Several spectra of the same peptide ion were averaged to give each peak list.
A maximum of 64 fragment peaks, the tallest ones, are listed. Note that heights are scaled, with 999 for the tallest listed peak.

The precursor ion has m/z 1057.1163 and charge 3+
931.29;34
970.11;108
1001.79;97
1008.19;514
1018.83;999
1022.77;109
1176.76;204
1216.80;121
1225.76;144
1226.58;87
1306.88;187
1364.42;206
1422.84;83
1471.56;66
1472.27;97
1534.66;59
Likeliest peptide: LNNTNYEDDDENNENS(+79.97)EGIRNLEHIK (prob. 50%); alternatively LNNTNY(+79.97)EDDDENNENSEGIRNLEHIK (prob. 5%); alternatively something else (prob. 45%)
The doubt is over which residue is modified.
Annotated peaks, taking the likeliest candidate:
mz,ion
1364.42,y22++
1176.76,y20-H3PO4++
1306.88,y21++
1225.76,y20++
1216.80,y20-H2O++ or b21-H3PO4++
1022.77,y8+
1422.84,y24-H3PO4++
1534.66,b13-NH3+

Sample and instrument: Taxon: Plasmodium falciparum. Fragmentation mode: CID. Expect fragment mass errors of up to 0.5 m/z.